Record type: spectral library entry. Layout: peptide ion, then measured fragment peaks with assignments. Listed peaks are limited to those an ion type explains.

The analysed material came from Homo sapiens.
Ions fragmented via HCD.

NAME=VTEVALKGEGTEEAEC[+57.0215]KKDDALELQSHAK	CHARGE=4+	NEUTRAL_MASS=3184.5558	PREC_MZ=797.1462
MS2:
110.071  37 = H immonium
129.102  100 = y1-H2O
147.112  8 = y1
173.128  68 = a2
183.112  38 = b2-H2O
201.122  66 = b2
203.102  10 = internal TE-CO
218.148  9 = y2
231.097  22 = internal TE
242.185  22 = internal LK
300.153  12 = internal EVA
312.153  46 = b3-H2O
330.165  39 = b3
355.203  10 = y3
397.706  9 = y7-H2O^2
429.232  10 = b4
442.239  20 = y4
500.270  9 = b5
570.294  21 = y5
683.380  29 = y6
792.888  18 = precursor-NH3^4
812.423  38 = y7
815.707  10 = y22^3
821.906  20 = y14^2
858.405  10 = y23^3
886.428  11 = y15^2
919.774  31 = y25^3
921.963  9 = y16^2
952.798  30 = y26^3
977.458  10 = y17-H2O^2
986.480  20 = y17^2
990.154  9 = b27^3
995.810  31 = y27^3
1029.493  27 = y28^3
1130.032  10 = y20^2
1223.062  40 = y22^2
1226.605  10 = y11
1287.108  10 = y23^2
END
Assignment confidence: secure

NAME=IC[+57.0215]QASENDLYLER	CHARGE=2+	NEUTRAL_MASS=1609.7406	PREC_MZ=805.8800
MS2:
175.119  11 = y1
246.124  11 = a2
274.122  74 = b2
289.097  24 = internal C[+57.0215]Q
304.164  13 = y2
402.179  13 = b3
417.247  15 = y3
693.389  49 = y5
808.430  16 = y6
922.459  52 = y7
1138.536  100 = y9
1209.562  100 = y10
1320.615  29 = y11-NH3
1337.636  65 = y11
END
Assignment confidence: secure